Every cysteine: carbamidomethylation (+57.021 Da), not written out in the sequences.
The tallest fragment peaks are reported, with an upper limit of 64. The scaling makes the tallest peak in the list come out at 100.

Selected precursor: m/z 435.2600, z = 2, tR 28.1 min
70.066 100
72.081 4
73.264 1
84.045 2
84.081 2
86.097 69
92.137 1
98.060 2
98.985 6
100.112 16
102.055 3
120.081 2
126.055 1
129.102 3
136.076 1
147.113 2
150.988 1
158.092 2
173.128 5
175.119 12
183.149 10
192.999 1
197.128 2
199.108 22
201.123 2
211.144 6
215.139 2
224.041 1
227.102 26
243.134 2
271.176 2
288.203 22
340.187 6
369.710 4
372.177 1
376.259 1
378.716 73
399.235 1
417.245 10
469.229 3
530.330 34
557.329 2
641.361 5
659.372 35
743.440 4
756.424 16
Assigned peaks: y1 +R at 175.119; y2 +I at 288.203; y3 +E at 417.245; y4 +I at 530.330; y5 +E at 659.372; y6 +P at 756.424; y6^2 at 378.716; b2 +LP at 211.144; b3 +E at 340.187; y1-NH3 at 158.092; y2-NH3 at 271.176; y3-H2O at 399.235; y5-H2O at 641.361; y6-H2O^2 at 369.710; a2 at 183.149; int(PE-CO) at 199.108; int(EI-CO) at 215.139; int(PE) at 227.102; int(EI) at 243.134; int(EIE) at 372.177; int(PEIE) at 469.229; imm(P) at 70.066; imm(E-H2O) at 84.045; imm(L/I) at 86.097; imm(E) at 102.055
Top candidate: LPEIEIR (0.99)
Precursor mass error: +4.2 ppm | Matched intensity: 88% | Bonds covered: 6 of 6 | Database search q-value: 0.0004

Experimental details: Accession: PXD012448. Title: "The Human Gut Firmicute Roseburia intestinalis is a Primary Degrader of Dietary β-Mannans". Taxon: Roseburia intestinalis L1-82. Conditions of this sample: strain: L1-82; genome: PRJNA30005; medium: YCFA with 0.5% acetylated galactoglucomannan; time: mid-exponential phase. Protein digestion was performed with trypsin. Fragmentation by HCD; spectra measured on Q Exactive.